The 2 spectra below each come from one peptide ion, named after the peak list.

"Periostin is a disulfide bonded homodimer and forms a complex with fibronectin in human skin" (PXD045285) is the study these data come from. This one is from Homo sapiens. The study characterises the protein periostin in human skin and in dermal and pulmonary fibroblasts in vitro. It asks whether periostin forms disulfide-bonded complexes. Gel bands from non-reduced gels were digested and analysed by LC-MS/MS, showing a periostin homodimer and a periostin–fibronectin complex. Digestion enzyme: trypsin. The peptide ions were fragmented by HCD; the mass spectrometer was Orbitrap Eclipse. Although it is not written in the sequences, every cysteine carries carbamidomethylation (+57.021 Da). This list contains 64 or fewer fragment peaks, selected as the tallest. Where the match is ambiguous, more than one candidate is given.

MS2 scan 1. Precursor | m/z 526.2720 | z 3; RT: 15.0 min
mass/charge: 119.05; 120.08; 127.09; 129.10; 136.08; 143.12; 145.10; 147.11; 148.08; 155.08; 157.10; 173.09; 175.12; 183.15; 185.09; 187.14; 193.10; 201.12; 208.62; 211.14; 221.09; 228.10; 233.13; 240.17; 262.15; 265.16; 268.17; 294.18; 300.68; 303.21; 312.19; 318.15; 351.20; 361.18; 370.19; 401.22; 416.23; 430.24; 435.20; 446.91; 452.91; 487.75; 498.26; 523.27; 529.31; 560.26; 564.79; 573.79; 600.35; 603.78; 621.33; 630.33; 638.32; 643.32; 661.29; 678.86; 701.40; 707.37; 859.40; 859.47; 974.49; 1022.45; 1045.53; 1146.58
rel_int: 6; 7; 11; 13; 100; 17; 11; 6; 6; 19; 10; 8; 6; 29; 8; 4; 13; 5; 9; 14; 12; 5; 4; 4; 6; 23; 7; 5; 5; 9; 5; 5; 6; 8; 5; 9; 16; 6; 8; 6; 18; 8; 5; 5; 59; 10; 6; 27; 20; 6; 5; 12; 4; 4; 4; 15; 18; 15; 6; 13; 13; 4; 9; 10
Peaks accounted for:
147.11 y1
303.21 y2
529.31 y4
265.16 y4^2
600.35 y5
300.68 y5^2
701.40 y6
351.20 y6^2
859.47 y8
430.24 y8^2
974.49 y9
487.75 y9^2
1045.53 y10
523.27 y10^2
1146.58 y11
573.79 y11^2
630.33 y12^2
678.86 y13^2
452.91 y13^3
707.37 y14^2
221.09 b2
318.15 b3
129.10 y1-H2O
564.79 y11-H2O^2
621.33 y12-H2O^2
193.10 a2
127.09 internal GP-CO
145.10 internal TA-CO
155.08 internal GP
173.09 internal TA
183.15 internal PL-CO
211.14 internal PL
268.17 internal GPL
294.18 internal PLT-H2O
312.19 internal PLT
498.26 internal PLTAD
136.08 imm Y
Sequence: YGPLTADGTTAPERK - secure
Monoisotopic mass: 1575.7893 Da
Explained intensity: 75%
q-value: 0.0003
Residues the ladder does not order: G8-T9, P12-E13

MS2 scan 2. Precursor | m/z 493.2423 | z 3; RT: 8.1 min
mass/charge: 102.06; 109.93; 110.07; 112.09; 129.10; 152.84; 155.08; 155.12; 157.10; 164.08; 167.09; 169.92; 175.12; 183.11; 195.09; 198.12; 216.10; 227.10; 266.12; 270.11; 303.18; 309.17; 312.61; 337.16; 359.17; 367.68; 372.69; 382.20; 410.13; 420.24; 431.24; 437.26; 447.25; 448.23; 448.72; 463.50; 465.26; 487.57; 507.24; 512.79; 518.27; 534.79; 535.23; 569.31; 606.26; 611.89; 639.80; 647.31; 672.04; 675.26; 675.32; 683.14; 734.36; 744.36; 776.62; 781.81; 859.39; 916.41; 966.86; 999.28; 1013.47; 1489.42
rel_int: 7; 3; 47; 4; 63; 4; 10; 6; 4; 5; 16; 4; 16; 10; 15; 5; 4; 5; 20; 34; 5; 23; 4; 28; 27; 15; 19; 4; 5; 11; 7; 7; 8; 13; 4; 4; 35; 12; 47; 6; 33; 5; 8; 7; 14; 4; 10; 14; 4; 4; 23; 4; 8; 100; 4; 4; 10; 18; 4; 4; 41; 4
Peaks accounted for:
175.12 y1
303.18 y2
431.24 y3
518.27 y4
647.31 y5
744.36 y6
372.69 y6^2
859.39 y7
916.41 y8
1013.47 y9
507.24 y9^2
639.80 y12^2
675.32 y13^2
465.26 b5
734.36 b8
367.68 b8^2
183.11 b2-NH3
447.25 b5-H2O
448.23 b5-NH3
359.17 b8-NH3^2
437.26 a5
487.57 precursor-NH3^3
155.08 internal PG
167.09 internal GH-CO
195.09 internal GH
216.10 internal SQ
227.10 internal PE
266.12 internal AGH
270.11 internal PGD
337.16 internal AAGH
102.06 imm E
110.07 imm H
112.09 imm R-NH3
Sequence: KAAGHPGDPESQQR - secure
Monoisotopic mass: 1476.7070 Da
Explained intensity: 75%
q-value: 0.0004
Residues the ladder does not order: A3-H5